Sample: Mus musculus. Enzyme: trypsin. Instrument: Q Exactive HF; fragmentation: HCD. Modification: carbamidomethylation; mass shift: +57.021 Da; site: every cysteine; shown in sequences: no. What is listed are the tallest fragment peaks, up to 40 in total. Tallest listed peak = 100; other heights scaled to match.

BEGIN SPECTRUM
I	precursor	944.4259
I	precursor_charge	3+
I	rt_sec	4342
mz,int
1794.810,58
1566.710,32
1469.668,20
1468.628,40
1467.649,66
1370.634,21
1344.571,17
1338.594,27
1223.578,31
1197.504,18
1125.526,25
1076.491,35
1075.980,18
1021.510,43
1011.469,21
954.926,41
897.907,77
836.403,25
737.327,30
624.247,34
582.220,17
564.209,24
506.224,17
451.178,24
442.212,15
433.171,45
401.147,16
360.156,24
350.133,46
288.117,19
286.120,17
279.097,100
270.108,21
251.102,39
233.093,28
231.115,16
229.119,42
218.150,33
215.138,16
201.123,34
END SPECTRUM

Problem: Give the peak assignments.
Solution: 218.150 [y2 +AK]; 624.247 [y5 +CMD]; 737.327 [y6 +L]; 836.403 [y7 +V]; 1021.510 [y9 +GK]; 1223.578 [y11 +SD]; 1338.594 [y12 +D]; 1467.649 [y13 +E]; 1566.710 [y14 +V]; 1794.810 [y16 +PM]; 897.907 [y16²⁺]; 954.926 [y17²⁺ +N]; 1011.469 [y18²⁺ +I]; 1075.980 [y19²⁺ +E]; 1125.526 [y20²⁺ +V]; 279.097 [b2 +YD]; 350.133 [b3 +A]; 451.178 [b4 +T]; 582.220 [b5 +M]; 201.123 [y2-NH3]; 433.171 [b4-H2O]; 564.209 [b5-H2O]; 251.102 [a2]; 229.119 [internal VE]; 231.115 [internal MV]; 233.093 [internal TM]; 270.108 [internal DAT-H2O]; 288.117 [internal DAT]; 360.156 [internal MVE]; 442.212 [internal NPMV]; 1076.491 [y19²⁺ M+1]

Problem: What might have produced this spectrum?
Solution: {"YDATMVEINPMVEDSDGKVLCMDAK": 0.99}

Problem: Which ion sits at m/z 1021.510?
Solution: The annotation at m/z 1021.510 is y9, which stands for the last 9 residues (GKVLCMDAK), charge 1+.

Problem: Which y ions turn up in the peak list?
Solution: y2, y5, y6, y7, y9, y11, y12, y13, y14, y16, y17, y18, y19 and y20.

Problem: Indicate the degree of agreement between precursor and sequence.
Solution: m/z calculated: 944.4251. Resulting error: +0.9 ppm.